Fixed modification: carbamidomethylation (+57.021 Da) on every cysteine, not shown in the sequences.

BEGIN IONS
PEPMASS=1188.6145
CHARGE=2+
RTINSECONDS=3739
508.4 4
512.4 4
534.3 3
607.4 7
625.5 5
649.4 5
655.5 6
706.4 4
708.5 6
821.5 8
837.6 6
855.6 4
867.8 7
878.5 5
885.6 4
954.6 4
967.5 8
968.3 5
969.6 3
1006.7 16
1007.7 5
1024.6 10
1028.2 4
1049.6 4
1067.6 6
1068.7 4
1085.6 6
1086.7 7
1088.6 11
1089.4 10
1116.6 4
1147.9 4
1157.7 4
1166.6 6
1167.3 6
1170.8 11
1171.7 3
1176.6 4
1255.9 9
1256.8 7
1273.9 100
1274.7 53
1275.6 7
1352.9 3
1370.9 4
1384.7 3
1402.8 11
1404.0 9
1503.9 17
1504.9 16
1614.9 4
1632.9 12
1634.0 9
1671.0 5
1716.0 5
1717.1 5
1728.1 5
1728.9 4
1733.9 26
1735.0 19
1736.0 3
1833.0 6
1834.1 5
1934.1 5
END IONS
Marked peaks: none made
Putative peptide: not identified

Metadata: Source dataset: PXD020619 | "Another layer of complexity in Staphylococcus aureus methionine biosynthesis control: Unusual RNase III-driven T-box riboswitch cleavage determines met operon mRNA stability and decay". This sample is of Staphylococcus aureus subsp. aureus str. Newman origin. Sample details: strain: Newman; material: cells; medium: chemically defined medium without methionine; treatment: methionine addition after methionine deprivation; dose: 10 mM methionine; time: 240 min after methionine addition; method: Orbitrap Elite, label-free. The digestion used trypsin. Fragmentation | CID. Fragment masses are of low resolution, good to about 0.5 m/z.